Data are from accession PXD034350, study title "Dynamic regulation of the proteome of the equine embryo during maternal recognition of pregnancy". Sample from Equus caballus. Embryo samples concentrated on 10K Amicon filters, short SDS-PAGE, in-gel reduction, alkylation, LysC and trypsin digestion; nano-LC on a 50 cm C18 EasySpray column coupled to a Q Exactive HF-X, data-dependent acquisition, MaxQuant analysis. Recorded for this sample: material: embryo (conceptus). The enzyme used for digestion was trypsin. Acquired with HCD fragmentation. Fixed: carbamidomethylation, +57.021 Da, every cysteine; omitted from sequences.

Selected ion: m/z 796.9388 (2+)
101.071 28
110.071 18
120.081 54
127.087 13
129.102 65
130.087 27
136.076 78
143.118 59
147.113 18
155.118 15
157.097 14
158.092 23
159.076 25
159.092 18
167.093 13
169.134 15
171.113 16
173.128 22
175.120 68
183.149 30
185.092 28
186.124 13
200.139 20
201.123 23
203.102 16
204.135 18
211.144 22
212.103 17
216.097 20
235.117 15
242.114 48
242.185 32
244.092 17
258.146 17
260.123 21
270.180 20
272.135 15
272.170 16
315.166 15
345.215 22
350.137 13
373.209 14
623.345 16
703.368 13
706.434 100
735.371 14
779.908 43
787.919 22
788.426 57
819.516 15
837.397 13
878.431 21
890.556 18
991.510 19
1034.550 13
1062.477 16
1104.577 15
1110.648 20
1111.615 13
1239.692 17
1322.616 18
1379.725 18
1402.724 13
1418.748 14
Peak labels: no assignments
Peptide call: no confident match
Neutral mass: 1591.863 Da